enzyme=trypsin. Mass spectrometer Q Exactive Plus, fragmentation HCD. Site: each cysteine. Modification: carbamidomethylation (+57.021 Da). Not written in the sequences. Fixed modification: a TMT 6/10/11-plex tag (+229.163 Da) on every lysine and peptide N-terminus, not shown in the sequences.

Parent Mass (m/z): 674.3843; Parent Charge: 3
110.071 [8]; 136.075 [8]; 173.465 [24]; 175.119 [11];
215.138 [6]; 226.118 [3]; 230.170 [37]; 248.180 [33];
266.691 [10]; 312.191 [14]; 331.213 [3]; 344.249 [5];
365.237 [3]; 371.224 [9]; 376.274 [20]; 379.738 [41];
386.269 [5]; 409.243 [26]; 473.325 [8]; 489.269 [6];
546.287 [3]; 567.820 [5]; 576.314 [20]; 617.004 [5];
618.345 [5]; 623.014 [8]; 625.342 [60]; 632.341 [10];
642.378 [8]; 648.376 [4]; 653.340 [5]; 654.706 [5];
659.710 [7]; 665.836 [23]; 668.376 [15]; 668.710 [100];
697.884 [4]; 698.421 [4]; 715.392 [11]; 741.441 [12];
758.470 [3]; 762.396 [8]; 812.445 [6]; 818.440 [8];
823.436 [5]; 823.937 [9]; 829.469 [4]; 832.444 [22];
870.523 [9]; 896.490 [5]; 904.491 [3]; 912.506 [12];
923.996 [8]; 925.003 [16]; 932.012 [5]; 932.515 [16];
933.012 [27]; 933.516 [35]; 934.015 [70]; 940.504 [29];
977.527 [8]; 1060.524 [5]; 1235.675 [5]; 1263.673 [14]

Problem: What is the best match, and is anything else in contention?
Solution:
  RELLETYEPERK [high]

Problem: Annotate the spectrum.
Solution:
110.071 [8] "?"; 136.075 [8] "imm. Y"; 173.465 [24] "?"; 175.119 [11] "?";
215.138 [6] "?"; 226.118 [3] "?"; 230.170 [37] "tag ion"; 248.180 [33] "?";
266.691 [10] "y2 2+"; 312.191 [14] "?"; 331.213 [3] "y3 2+"; 344.249 [5] "?";
365.237 [3] "?"; 371.224 [9] "y4-NH3 2+"; 376.274 [20] "y1"; 379.738 [41] "y4 2+";
386.269 [5] "b1"; 409.243 [26] "?"; 473.325 [8] "?"; 489.269 [6] "?";
546.287 [3] "?"; 567.820 [5] "b7 2+"; 576.314 [20] "y7 2+"; 617.004 [5] "?";
618.345 [5] "?"; 623.014 [8] "?"; 625.342 [60] "?"; 632.341 [10] "b8 2+";
642.378 [8] "?"; 648.376 [4] "?"; 653.340 [5] "?"; 654.706 [5] "?";
659.710 [7] "?"; 665.836 [23] "?"; 668.376 [15] "prec-H2O 3+"; 668.710 [100] "prec-NH3 3+";
697.884 [4] "?"; 698.421 [4] "?"; 715.392 [11] "?"; 741.441 [12] "y4-NH3";
758.470 [3] "y4"; 762.396 [8] "?"; 812.445 [6] "?"; 818.440 [8] "y11 2+";
823.436 [5] "b11 2+"; 823.937 [9] "b11 2+ isotope"; 829.469 [4] "?"; 832.444 [22] "?";
870.523 [9] "b5"; 896.490 [5] "?"; 904.491 [3] "?"; 912.506 [12] "?";
923.996 [8] "?"; 925.003 [16] "?"; 932.012 [5] "?"; 932.515 [16] "?";
933.012 [27] "?"; 933.516 [35] "?"; 934.015 [70] "?"; 940.504 [29] "?";
977.527 [8] "?"; 1060.524 [5] "?"; 1235.675 [5] "a8"; 1263.673 [14] "b8"

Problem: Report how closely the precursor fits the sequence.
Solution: The expected m/z is 674.3859, making the error -2.4 ppm.

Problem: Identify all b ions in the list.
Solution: b1, b5, b7, b8 and b11.

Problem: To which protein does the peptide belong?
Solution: Phenol 2-monooxygenase-like protein (CTHT_0016100, G0S261, Chaetomium thermophilum), residues 357 to 368.

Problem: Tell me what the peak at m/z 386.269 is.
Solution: Peak m/z 386.269 -> b1: the first residue (R), charge 1+.